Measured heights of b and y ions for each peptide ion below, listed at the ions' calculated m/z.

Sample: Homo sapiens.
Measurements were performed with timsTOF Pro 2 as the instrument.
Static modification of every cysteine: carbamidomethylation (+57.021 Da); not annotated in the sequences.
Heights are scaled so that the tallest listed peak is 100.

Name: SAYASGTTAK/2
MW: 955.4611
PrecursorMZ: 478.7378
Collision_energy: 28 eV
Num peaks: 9
322.140 69 b3
393.177 44 b4
420.245 60 y4
477.267 89 y5
480.209 19 b5
564.299 38 y6
635.336 100 y7
798.399 49 y8
869.436 19 y9

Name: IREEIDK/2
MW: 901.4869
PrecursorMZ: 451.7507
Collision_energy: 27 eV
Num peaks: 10
262.140 12 y2
270.192 6 b2
375.224 14 y3
399.235 1 b3
504.266 3 y4
528.278 64 b4
633.309 13 y5
641.362 20 b5
756.389 100 b6
789.410 3 y6

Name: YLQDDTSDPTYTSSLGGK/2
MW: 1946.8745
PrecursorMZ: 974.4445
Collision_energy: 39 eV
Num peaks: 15
261.156 60 y3
461.272 69 y5
520.240 74 b4
548.304 31 y6
635.267 50 b5
649.352 58 y7
736.315 14 b6
812.415 14 y8
823.347 100 b7
913.463 36 y9
938.374 76 b8
1010.515 76 y10
1125.542 44 y11
1212.574 47 y12
1313.622 31 y13

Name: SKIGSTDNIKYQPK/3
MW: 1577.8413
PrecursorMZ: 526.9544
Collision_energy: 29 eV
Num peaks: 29
216.134 13 b2
244.166 10 y2
329.218 11 b3
332.195 12 y5 2+
372.224 7 y3
388.737 15 y6 2+
445.758 12 y7 2+
503.272 9 y8 2+
522.788 7 b10 2+
535.287 18 y4
553.796 11 y9 2+
574.320 4 b6
597.312 23 y10 2+
604.320 4 b11 2+
625.822 61 y11 2+
663.382 25 y5
668.349 6 b12 2+
682.364 100 y12 2+
689.346 1 b7
746.412 11 y13 2+
776.466 7 y6
803.389 14 b8
890.509 6 y7
916.473 8 b9
1005.536 11 y8
1106.584 13 y9
1193.616 4 y10
1250.638 8 y11
1335.690 7 b12

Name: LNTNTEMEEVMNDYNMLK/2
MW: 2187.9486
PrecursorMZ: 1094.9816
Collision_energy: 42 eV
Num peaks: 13
329.182 50 b3
443.225 28 b4
544.273 58 b5
673.315 60 b6
783.371 22 y6
804.356 41 b7
897.413 100 y7
1028.454 25 y8
1062.441 55 b9
1127.522 33 y9
1161.509 20 b10
1292.550 9 b11
1385.608 27 y11

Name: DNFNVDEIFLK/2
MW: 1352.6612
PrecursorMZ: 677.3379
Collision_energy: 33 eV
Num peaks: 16
230.077 24 b2
260.197 26 y2
377.146 22 b3
407.265 61 y3
491.188 29 b4
520.349 43 y4
590.257 40 b5
649.392 26 y5
705.284 22 b6
764.419 82 y6
834.326 57 b7
863.487 100 y7
947.411 24 b8
977.530 34 y8
1094.479 28 b9
1124.599 12 y9

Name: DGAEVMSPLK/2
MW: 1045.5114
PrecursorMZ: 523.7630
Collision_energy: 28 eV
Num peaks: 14
244.093 16 b3
357.250 24 y3
373.135 35 b4
444.282 35 y4
472.204 14 b5
575.322 75 y5
603.244 13 b6
674.391 87 y6
690.276 16 b7
787.329 7 b8
803.433 100 y7
874.470 14 y8
900.413 13 b9
931.492 10 y9